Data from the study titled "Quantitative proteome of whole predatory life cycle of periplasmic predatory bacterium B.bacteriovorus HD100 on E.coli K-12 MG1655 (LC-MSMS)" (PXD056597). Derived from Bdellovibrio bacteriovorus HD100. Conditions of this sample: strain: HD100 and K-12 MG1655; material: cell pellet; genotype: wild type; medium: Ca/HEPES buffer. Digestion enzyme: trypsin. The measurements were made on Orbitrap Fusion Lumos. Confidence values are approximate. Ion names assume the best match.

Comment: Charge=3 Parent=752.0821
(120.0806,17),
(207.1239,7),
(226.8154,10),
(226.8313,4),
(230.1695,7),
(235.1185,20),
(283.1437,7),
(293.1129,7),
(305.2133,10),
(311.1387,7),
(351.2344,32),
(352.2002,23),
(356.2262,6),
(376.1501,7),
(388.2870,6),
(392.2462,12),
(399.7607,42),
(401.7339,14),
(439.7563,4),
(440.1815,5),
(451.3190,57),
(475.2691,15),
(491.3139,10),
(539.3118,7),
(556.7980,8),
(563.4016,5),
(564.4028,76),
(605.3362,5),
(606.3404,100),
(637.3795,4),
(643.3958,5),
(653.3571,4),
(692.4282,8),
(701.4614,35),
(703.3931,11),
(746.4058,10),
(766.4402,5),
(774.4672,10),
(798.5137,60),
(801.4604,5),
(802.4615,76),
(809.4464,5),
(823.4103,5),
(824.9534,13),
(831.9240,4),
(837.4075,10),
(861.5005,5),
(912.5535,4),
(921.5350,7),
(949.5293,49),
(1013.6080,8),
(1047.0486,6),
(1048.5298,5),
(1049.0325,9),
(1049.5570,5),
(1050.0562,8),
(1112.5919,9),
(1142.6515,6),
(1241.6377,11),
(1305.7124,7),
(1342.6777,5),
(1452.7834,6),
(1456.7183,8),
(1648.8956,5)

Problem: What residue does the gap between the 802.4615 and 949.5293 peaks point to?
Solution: Subtraction gives 147.0678, which matches the residue mass of phenylalanine (F) (147.0684).

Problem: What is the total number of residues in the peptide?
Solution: Length: 14 residues.

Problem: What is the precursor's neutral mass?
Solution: Take the m/z, subtract 1.00728, multiply what remains by 3, and you get 2253.224 Da.

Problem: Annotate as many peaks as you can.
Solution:
y1 +K(+304.21)	451.3190
y2 +L	564.4028
y3 +H	701.4614
y3^2+	351.2344
y4 +P	798.5137
y4^2+	399.7607
y5 +N	912.5535
y6 +T	1013.6080
y7 +E	1142.6515
y8 +Y	1305.7124
y8^2+	653.3571
y9 +F	1452.7834
y11 +PV	1648.8956
y11^2+	824.9534
b1 +(+304.21)-S	392.2462
b2 +V	491.3139
b3 +D	606.3404
b4 +P	703.3931
b5 +V	802.4615
b6 +F	949.5293
b7 +Y	1112.5919
b8 +E	1241.6377
b9 +T	1342.6777
b10 +N	1456.7183
b12-NH3^2+	837.4075
a5	774.4672
a6	921.5350
p-NH3^3+	746.4058
internal PH-CO	207.1239
internal PH	235.1185
internal FY-CO	283.1437
internal YE	293.1129
internal FY	311.1387
internal FYE	440.1815
imm F	120.0806
cleaved tag	305.2133

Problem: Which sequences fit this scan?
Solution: (+304.21)-SVDPVFYETNPHLK(+304.21)
Estimated probability: 99%

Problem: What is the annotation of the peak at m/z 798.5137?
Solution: The m/z 798.5137 peak is y4, meaning the last 4 residues (PHLK), charge 1+.

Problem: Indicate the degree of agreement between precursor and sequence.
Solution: The computed m/z is 752.0836; the error is therefore -2.0 ppm.

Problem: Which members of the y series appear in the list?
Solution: y1, y2, y3, y4, y5, y6, y7, y8, y9 and y11.

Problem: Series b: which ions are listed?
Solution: b1, b2, b3, b4, b5, b6, b7, b8, b9 and b10.